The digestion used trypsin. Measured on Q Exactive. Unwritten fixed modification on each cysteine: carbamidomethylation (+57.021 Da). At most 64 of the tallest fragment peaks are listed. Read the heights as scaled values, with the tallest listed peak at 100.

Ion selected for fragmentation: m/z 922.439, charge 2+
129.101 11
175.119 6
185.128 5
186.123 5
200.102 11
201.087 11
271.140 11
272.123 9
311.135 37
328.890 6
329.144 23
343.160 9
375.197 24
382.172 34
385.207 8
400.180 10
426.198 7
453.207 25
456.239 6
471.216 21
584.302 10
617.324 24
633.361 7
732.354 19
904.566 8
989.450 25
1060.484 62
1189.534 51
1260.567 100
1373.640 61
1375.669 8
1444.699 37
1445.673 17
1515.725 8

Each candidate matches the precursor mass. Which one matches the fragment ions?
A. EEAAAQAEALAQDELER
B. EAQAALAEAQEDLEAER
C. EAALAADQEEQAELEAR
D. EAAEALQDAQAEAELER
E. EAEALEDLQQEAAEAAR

B
Count the b and y ions that match: 1 for A, 16 for B, 7 for C, 4 for D and 2 for E.

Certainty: high
Fragment assignments: 175.119 y1, 185.128 internal AL, 200.102 internal AQ, 201.087 b2, 271.140 internal AQA, 272.123 internal AEA, 311.135 b3-18, 329.144 b3, 375.197 y3, 382.172 b4-18, 385.207 internal ALAE, 400.180 b4, 453.207 b5-18, 471.216 b5, 584.302 b6, 617.324 y5, 732.354 y6, 989.450 y8, 1060.484 y9, 1189.534 y10, 1260.567 y11, 1373.640 y12, 1444.699 y13, 1515.725 y14